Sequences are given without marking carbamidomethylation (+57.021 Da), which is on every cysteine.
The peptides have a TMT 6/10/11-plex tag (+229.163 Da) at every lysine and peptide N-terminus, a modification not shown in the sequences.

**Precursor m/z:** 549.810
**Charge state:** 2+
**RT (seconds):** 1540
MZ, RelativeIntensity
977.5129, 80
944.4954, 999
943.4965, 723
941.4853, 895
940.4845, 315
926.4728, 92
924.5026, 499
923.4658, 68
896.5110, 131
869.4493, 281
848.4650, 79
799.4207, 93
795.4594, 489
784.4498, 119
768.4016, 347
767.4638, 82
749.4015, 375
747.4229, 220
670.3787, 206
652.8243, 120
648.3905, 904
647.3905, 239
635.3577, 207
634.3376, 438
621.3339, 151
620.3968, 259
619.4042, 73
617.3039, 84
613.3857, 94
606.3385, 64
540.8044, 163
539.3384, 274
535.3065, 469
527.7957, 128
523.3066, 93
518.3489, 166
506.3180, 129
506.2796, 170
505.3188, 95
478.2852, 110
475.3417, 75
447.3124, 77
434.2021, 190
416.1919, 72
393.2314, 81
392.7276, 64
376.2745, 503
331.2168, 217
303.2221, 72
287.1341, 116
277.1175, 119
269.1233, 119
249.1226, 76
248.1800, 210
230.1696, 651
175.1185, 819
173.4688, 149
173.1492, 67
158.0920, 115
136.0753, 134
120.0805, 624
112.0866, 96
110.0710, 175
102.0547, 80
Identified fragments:
175.1185 → y1
621.3339 → y5
768.4016 → y6
331.2168 → b1
478.2852 → b2
535.3065 → b3
648.3905 → b4
795.4594 → b5
924.5026 → b6
158.0920 → y1-NH3
287.1341 → y2-NH3
434.2021 → y3-NH3
303.2221 → a1
620.3968 → a4
767.4638 → a5
896.5110 → a6
540.8044 → p-H2O++
102.0547 → immonium E
112.0866 → immonium R-NH3
120.0805 → immonium F
230.1696 → whole tag
Proposed sequence: TFGIFER
Confidence: 99%
Calculated monoisotopic mass: 1097.6072 Da
Bonds covered: 6 of 6
Species: Chaetomium thermophilum
Measured neutral mass: 1097.605 Da
Residues whose order the peaks leave open: none

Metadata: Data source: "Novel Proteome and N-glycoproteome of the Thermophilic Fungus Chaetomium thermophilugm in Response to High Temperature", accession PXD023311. This one is from Thermochaetoides thermophila. The sample: strain: CGMCC 3.17990; material: mycelium; medium: CCM medium; time: 3 days growth; temperature: 30, 50 and 55 °C mixed in one TMT set; fraction: 18. The sample was digested using trypsin. Instrument used: Q Exactive Plus. Fragmentation used: HCD.